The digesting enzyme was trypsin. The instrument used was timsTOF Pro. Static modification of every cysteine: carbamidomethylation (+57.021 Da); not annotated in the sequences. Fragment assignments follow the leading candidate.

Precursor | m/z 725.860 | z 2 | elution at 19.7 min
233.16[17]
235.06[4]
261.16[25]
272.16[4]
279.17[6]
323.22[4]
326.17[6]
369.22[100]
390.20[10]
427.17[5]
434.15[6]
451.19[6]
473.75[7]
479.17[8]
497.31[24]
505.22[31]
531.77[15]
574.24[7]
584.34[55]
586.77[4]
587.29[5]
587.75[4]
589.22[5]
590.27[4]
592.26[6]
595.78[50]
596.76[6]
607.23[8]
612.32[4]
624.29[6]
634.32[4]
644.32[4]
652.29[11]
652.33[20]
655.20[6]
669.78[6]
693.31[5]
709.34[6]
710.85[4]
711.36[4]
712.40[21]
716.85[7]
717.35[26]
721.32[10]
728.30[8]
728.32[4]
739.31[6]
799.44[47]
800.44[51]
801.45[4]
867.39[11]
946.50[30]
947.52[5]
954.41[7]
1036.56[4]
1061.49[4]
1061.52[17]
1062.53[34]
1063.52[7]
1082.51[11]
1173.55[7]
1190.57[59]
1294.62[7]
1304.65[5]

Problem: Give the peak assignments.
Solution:
272.16,y2 +PR
369.22,y3 +P
497.31,y4 +K
584.34,y5 +S
712.40,y6 +Q
799.44,y7 +S
946.50,y8 +F
473.75,y8^2
1061.52,y9 +D
1190.57,y10 +E
595.78,y10^2
652.33,y11^2 +I
261.16,b2 +FI
390.20,b3 +E
505.22,b4 +D
652.29,b5 +F
739.31,b6 +S
867.39,b7 +Q
954.41,b8 +S
1082.51,b9 +K
1173.55,y10-NH3
721.32,b6-H2O
233.16,a2
624.29,a5
716.85,precursor-H2O^2
717.35,precursor-NH3^2
479.17,internal EDFS

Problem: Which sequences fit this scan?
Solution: FIEDFSQSKPPR (confidence 99%)

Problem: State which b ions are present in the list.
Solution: b2, b3, b4, b5, b6, b7, b8 and b9.

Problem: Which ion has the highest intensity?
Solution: m/z 369.22 is y3: the last 3 residues (PPR), charge 1+.

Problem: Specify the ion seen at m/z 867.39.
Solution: m/z 867.39, ion b7, the first 7 residues (FIEDFSQ), charge 1+.